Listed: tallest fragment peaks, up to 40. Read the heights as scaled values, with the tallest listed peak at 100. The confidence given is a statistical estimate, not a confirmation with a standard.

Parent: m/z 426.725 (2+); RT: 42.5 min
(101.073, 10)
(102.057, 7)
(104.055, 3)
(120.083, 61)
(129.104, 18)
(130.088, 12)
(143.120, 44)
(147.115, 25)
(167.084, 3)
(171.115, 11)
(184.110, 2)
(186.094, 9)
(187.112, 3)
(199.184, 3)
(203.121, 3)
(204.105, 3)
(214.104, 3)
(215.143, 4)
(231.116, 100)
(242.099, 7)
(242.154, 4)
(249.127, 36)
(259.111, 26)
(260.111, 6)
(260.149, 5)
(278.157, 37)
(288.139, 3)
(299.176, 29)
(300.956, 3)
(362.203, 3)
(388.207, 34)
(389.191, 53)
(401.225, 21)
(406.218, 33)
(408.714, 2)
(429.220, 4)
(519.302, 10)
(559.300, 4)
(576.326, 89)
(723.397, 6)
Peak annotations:
y(1)+ 147.115
y(2)+ 278.157
y(3)+ 406.218
y(4)+ 519.302
y(5)+ 576.326
y(6)+ 723.397
y(6)++ 362.203
y(1)-H2O+ 129.104
y(1)-NH3+ 130.088
y(2)-H2O+ 260.149
y(3)-H2O+ 388.207
y(3)-NH3+ 389.191
y(5)-NH3+ 559.300
b(2)-H2O+ 259.111
b(4)-H2O+ 429.220
a(1)+ 102.057
a(2)+ 249.127
internal-GI-CO 143.120
internal-GI 171.115
internal-IQ 242.154
internal-QM 260.111
internal-GIQ 299.176
imm(Q) 101.073
imm(M) 104.055
imm(F) 120.083
Best match: EFGIQMK
Probability: 0.99
Explained intensity: 77%
Backbone bonds with an ion: 6 of 6
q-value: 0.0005
Precursor neutral mass: 851.435 Da

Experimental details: Five meat-spoiling bacteria (Brochothrix thermosphacta and four lactic acid bacteria of the genera Carnobacterium and Leuconostoc) were grown in a meat simulation medium under constant aeration with air, 100% N2, 30% CO2/70% O2 or 30% CO2/70% N2. The study asks how oxygen and carbon dioxide reshape each species' proteome, using label-free quantitative proteomics of exponential-phase cells from triplicate cultures. Sample details: material: bacterial cells; medium: meat simulation medium; time: exponential growth phase. Protease for the digest: trypsin. Measured on Q Exactive HF-X (HCD).